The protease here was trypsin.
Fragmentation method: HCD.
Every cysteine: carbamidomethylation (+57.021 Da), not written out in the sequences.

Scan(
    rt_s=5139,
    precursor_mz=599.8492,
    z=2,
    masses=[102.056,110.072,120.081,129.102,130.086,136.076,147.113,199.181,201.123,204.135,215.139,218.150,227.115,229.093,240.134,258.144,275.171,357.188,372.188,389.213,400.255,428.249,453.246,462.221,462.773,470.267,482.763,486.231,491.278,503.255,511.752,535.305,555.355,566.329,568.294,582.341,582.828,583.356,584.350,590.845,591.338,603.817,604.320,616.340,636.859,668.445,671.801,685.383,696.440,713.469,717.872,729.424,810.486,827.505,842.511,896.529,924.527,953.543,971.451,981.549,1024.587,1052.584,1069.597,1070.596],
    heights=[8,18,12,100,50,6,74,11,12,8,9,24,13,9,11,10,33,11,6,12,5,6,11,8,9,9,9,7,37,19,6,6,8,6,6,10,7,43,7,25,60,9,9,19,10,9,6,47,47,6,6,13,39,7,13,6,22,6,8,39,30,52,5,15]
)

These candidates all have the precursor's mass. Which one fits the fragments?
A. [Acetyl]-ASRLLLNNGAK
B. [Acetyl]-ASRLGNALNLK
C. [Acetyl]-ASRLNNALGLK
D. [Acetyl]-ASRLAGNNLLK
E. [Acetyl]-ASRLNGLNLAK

Which one? A, [Acetyl]-ASRLLLNNGAK. Matching b and y ions: 17 for A, 6 for B, 6 for C, 6 for D and 9 for E.

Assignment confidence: 0.99
Fragment assignments: {"129.102": "y1-H2O", "130.086": "y1-NH3", "147.113": "y1", "201.123": "y2-NH3", "218.150": "y2", "229.093": "NN internal", "258.144": "y3-NH3", "275.171": "y3", "357.188": "b3", "372.188": "y4-NH3", "389.213": "y4", "453.246": "b4-NH3", "470.267": "b4", "482.763": "b9-NH3 2+", "486.231": "y5-NH3", "491.278": "b9 2+", "503.255": "y5", "566.329": "b5-NH3", "583.356": "b5", "590.845": "precursor-H2O 2+", "591.338": "precursor-NH3 2+", "616.340": "y6", "668.445": "a6", "696.440": "b6", "729.424": "y7", "810.486": "b7", "842.511": "y8", "896.529": "a8", "924.527": "b8", "981.549": "b9", "1024.587": "a10", "1052.584": "b10"}